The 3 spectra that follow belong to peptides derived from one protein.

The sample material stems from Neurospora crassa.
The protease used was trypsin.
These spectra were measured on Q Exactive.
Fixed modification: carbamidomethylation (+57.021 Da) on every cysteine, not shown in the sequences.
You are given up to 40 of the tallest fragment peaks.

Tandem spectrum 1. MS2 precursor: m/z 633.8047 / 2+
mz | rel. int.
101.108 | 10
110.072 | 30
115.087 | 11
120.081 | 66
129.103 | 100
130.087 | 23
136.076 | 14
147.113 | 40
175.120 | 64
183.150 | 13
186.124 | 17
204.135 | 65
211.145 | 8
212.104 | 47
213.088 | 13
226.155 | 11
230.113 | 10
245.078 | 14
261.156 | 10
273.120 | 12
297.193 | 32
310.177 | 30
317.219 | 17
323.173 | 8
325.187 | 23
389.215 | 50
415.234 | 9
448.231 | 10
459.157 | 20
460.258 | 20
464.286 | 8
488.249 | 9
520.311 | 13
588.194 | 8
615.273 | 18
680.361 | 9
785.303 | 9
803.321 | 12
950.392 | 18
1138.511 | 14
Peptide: KPDMDESFIGK
Confidence: 0.99
Peak assignments: 101.108 a1; 120.081 Imm-F; 129.103 y1-H2O; 130.087 y1-NH3; 147.113 y1; 186.124 y2-H2O; 204.135 y2; 226.155 b2; 317.219 y3; 323.173 b3-H2O; 459.157 internal PDMD; 464.286 y4; 588.194 internal PDMDE; 680.361 y6; 803.321 b7; 950.392 b8; 1138.511 y10

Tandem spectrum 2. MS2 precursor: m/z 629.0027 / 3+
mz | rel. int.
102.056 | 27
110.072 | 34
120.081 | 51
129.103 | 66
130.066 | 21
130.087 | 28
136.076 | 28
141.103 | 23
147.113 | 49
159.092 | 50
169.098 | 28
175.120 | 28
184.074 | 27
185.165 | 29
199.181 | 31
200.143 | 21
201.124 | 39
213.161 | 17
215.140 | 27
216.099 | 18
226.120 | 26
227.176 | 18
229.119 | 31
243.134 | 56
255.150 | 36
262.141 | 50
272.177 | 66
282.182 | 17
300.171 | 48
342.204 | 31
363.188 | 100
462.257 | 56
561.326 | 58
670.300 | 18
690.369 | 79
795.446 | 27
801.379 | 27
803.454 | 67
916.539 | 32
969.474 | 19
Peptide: WLIDSEGPALLEVVTDK
Confidence: 0.99
Peak assignments: 102.056 Imm-E; 129.103 y1-H2O; 130.087 y1-NH3; 141.103 internal PA-CO; 147.113 y1; 159.092 Imm-W; 169.098 internal PA; 199.181 internal LI-CO; 201.124 internal VT; 215.140 internal LE-CO; 226.120 internal GPA; 227.176 internal LI; 229.119 internal ID; 243.134 internal LE; 262.141 y2; 272.177 a2; 282.182 internal PAL; 300.171 b2; 342.204 internal LID; 363.188 y3; 462.257 y4; 561.326 y5; 690.369 y6; 801.379 b7; 803.454 y7; 916.539 y8; 969.474 b9

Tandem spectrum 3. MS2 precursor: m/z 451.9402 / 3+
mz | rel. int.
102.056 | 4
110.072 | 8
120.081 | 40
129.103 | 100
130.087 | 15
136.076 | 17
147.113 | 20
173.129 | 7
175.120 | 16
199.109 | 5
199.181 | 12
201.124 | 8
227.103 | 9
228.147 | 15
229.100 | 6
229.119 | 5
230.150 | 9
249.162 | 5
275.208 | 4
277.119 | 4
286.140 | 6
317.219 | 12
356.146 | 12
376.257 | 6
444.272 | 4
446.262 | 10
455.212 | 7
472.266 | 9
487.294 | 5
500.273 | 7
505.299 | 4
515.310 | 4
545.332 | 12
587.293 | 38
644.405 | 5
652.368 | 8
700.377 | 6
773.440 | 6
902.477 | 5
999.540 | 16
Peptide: IIKPEEVVEGLK
Confidence: 0.99
Peak assignments: 102.056 Imm-E; 129.103 y1-H2O; 130.087 y1-NH3; 147.113 y1; 199.181 a2; 286.140 internal VEG; 317.219 y3; 356.146 internal PEE; 446.262 y4; 455.212 internal PEEV; 500.273 y9²⁺; 545.332 y5; 644.405 y6; 773.440 y7; 902.477 y8; 999.540 y9

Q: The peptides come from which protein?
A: Acetolactate synthase (NCU07982, V5INN6).

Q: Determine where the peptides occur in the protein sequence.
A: KPDMDESFIGK (77-87), IIKPEEVVEGLK (619-630), WLIDSEGPALLEVVTDK (631-647).

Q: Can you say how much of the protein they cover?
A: The coverage comes to 40 of 689 residues, or 6%.